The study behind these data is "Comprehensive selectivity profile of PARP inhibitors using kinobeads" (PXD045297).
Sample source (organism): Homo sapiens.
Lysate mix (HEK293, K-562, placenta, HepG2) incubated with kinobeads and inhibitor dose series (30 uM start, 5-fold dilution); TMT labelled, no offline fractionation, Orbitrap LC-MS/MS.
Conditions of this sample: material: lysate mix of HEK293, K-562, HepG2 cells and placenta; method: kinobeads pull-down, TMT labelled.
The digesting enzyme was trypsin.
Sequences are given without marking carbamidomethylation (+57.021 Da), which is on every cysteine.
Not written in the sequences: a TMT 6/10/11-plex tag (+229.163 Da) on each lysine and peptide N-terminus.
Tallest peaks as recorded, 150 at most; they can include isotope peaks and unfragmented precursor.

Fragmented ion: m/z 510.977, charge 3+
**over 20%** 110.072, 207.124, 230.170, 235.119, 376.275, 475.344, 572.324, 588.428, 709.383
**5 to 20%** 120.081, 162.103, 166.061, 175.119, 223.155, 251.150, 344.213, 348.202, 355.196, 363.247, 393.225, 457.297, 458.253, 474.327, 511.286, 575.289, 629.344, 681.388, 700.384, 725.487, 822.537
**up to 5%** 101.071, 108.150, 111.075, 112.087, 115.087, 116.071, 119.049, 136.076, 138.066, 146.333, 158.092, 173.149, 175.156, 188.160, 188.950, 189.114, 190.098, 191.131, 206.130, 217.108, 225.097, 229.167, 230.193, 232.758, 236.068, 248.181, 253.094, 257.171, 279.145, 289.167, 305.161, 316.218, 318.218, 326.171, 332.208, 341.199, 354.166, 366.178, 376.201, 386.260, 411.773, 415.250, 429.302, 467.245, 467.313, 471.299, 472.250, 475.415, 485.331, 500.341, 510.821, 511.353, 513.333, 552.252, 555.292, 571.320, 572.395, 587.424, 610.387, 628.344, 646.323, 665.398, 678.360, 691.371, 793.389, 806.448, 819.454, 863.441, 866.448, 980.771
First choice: NLDHPHIVK (99%)
From protein: Protein-tyrosine kinase 2-beta (PTK2B, Q14289)
Residues: 480-488
Order not shown by the fragments: none
Marked peaks:
572.32,b3
110.07,H immonium
475.34,y2
235.12,internal-HP
588.43,y3
376.28,y1
709.38,b4
207.12,internal-HP-CO
230.17,tag ion
344.21,b1
681.39,a4
223.16,internal-HI-CO
725.49,y4
457.30,b2
251.15,internal-HI
363.25,y4++
822.54,y5
348.20,internal-PHI
355.20,b4++
429.30,a2
472.25,b6++
316.22,a1
691.37,b4-H2O
225.10,internal-DH-CO
253.09,internal-DH
366.18,internal-LDH
111.08,H immonium isotope
411.77,y5++
555.29,b3-NH3